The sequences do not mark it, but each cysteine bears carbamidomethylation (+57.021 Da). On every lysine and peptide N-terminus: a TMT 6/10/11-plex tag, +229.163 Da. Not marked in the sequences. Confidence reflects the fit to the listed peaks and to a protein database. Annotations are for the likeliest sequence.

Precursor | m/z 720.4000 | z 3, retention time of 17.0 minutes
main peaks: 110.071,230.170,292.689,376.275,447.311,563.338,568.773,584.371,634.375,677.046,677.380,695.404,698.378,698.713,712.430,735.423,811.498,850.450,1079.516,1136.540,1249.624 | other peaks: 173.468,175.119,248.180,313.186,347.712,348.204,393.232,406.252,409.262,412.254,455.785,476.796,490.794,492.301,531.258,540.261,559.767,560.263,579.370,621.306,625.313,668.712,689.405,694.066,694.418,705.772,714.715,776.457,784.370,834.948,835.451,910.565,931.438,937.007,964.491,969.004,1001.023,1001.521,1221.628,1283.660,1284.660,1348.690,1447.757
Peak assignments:
1136.540	b9
584.371	y3
447.311	y2
811.498	y5
712.430	y4
634.375	b4
376.275	y1
1249.624	b10
230.170	intact tag
292.689	y3²⁺
850.450	b6
695.404	y4-NH3
563.338	b3
735.423	b5
1079.516	b8
110.071	imm(H)
910.565	y6
492.301	b2
348.204	y4-NH3²⁺
1348.690	b11
406.252	y5²⁺
393.232	b1
1221.628	a10
694.418	y4-H2O
455.785	y6²⁺
964.491	b7
1447.757	b12
Top hit: YVAATDNDGLVVQHAK, probability 99%
Mods: only the fixed ones; Elemental formula: C90[13C]8H157N23[15N]2O29; Monoisotopic mass: 2158.1788 Da; Error: -0.3 ppm; Bonds covered: 15 of 15; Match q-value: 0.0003; Measured neutral mass: 2158.178 Da; Order not fixed by the main ion series: none

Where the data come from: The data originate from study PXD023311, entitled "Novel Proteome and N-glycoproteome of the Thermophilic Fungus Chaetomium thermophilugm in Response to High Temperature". Origin (species): Thermochaetoides thermophila. Sample details: strain: CGMCC 3.17990; material: mycelium; medium: CCM medium; time: 3 days growth; temperature: 30, 50 and 55 °C mixed in one TMT set; fraction: 17. The protease used was trypsin. The fragmentation method was HCD, and the measurements were made on Q Exactive Plus.